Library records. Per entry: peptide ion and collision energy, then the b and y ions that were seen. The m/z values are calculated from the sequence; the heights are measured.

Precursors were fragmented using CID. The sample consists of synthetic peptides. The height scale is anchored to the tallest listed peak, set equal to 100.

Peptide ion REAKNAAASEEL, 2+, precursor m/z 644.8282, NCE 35
-----
(579.281, 100) <b11++>
(812.437, 50) <b8>
(514.760, 34) <b10++>
(741.400, 33) <b7>
(1028.512, 15) <b10>
(548.256, 14) <y5>
(670.363, 14) <b6>
(485.283, 13) <b4>
(899.469, 11) <b9>
(599.326, 10) <b5>
(357.188, 8) <b3>
(477.219, 5) <y4>
(619.293, 5) <y6>
(804.373, 5) <y8>
(261.145, 4) <y2>
(286.151, 4) <b2>
(406.722, 4) <b8++>
(690.330, 4) <y7>
(1003.505, 4) <y10>
(450.238, 3) <b9++>
(566.778, 3) <y11++>
(371.204, 2) <b7++>
(390.187, 2) <y3>
(502.256, 2) <y10++>
(932.468, 2) <y9>
(1157.555, 1) <b11>
-----

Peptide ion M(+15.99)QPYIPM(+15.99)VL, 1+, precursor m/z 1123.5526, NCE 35
-----
(649.301, 100) <b5>
(475.258, 74) <y4>
(848.459, 59) <y7>
(992.458, 36) <b8>
(536.217, 11) <b4>
(588.343, 7) <y5>
(893.390, 6) <b7>
(746.354, 1) <b6>
-----

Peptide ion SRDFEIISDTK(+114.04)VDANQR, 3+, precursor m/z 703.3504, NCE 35
-----
(488.258, 100) <y4>
(603.284, 91) <y5>
(861.446, 77) <b7>
(748.362, 56) <b6>
(1063.505, 28) <b9>
(523.273, 25) <y8++>
(635.278, 24) <b5>
(948.479, 21) <b8>
(472.749, 20) <y7++>
(810.897, 19) <b13++>
(624.302, 18) <y10++>
(417.220, 16) <y3>
(680.844, 16) <y11++>
(944.491, 15) <y7>
(753.383, 14) <b12++>
(1164.553, 14) <b10>
(580.786, 9) <y9++>
(582.780, 9) <b10++>
(846.415, 8) <b14++>
(1247.597, 7) <y10>
(303.178, 6) <y2>
(967.466, 6) <b16++>
(1045.538, 6) <y8>
(801.908, 5) <y13++>
(903.437, 5) <b15++>
(474.743, 4) <b8++>
(506.236, 4) <b4>
(737.386, 4) <y12++>
(875.442, 4) <y14++>
(1160.565, 4) <y9>
(359.167, 3) <b3>
(431.227, 3) <b7++>
(932.955, 3) <y15++>
(374.685, 2) <b6++>
(532.256, 2) <b9++>
(244.140, 1) <b2>
(253.622, 1) <b4++>
-----

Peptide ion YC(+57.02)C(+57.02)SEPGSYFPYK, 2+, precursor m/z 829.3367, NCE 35
-----
(958.467, 100) <y8>
(700.207, 26) <b5>
(1334.572, 25) <y11>
(1251.445, 21) <b10>
(407.229, 16) <y3>
(1174.542, 14) <y10>
(554.297, 12) <y4>
(1104.376, 11) <b9>
(324.101, 8) <b2>
(1087.510, 8) <y9>
(484.132, 6) <b3>
(747.805, 6) <y12++>
(797.259, 6) <b6>
(717.361, 3) <y5>
(861.414, 3) <y7>
(571.164, 2) <b4>
(667.790, 2) <y11++>
(804.393, 2) <y6>
(941.313, 2) <b8>
(1511.561, 2) <b12>
(310.176, 1) <y2>
-----

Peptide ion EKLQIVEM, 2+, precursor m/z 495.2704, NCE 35
-----
(711.440, 100) <b6>
(840.483, 62) <b7>
(279.101, 48) <y2>
(612.372, 40) <b5>
(420.745, 29) <b7++>
(378.169, 26) <y3>
(150.058, 15) <y1>
(619.312, 7) <y5>
(356.224, 6) <b6++>
(371.229, 6) <b3>
(430.749, 5) <y7++>
(258.145, 2) <b2>
(306.689, 2) <b5++>
(732.396, 2) <y6>
-----

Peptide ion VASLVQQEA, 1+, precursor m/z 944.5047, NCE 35
-----
(855.457, 100) <b8>
(726.414, 46) <b7>
(598.356, 24) <b6>
(475.215, 18) <y4>
(774.399, 17) <y7>
(470.297, 9) <b5>
(574.283, 7) <y5>
(687.367, 6) <y6>
(371.229, 3) <b4>
(347.156, 2) <y3>
(845.436, 1) <y8>
-----